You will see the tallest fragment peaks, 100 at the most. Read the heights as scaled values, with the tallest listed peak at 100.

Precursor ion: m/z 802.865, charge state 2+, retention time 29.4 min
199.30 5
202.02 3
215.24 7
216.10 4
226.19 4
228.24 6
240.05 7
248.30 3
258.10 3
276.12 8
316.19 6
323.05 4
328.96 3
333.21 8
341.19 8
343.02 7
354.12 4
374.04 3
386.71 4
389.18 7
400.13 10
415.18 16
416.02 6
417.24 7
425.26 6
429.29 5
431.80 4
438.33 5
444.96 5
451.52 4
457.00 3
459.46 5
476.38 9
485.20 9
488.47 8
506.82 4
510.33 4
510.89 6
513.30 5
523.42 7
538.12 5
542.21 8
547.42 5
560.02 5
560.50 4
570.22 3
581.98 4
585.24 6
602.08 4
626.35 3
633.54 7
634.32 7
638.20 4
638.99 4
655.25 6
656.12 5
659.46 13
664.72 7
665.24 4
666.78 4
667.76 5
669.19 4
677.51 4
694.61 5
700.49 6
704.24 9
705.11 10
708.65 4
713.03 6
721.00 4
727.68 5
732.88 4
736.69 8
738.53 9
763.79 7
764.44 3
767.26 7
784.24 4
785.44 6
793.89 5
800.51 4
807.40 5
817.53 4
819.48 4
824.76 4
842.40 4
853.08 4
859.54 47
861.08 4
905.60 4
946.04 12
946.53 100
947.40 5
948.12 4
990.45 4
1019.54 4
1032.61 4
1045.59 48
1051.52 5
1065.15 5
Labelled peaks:
276.12: y2 +EK
476.38: y4 +EA
547.42: y5 +A
634.32: y6 +S
705.11: y7 +A
859.54: y9 +GP
946.53: y10 +S
1045.59: y11 +V
228.24: b3 +GAV
400.13: b5 +DG
659.46: b7 +C(+57.02)V
542.21: b6-18
947.40: y10 13C
Candidates, best first:
- GAVDGC(+57.02)VSGPASAEAEK (confidence 99%)
Formula: C64H105N19O27S; Theoretical neutral mass: 1603.7148 Da; Explained intensity: 38%; Cleavages seen: 10 of 16; Species: Mus musculus; Precursor neutral mass: 1603.715 Da; Residues whose order the peaks leave open: G1-V3, D4-G5, G9-P10, E14-A15, E16-K17

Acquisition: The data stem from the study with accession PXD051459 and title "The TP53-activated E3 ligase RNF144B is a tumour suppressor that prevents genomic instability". organism=Mus musculus. Sample details: material: oncogene-expressing (E1A, HRas G12V) mouse embryonic fibroblasts; genotype: Rnf144b knockdown (shRNA); medium: DMEM with 10% FBS. The proteins were cleaved with trypsin. The peptide ions were fragmented by HCD; the mass spectrometer was Orbitrap Eclipse. Fragment tolerance: 0.5 m/z.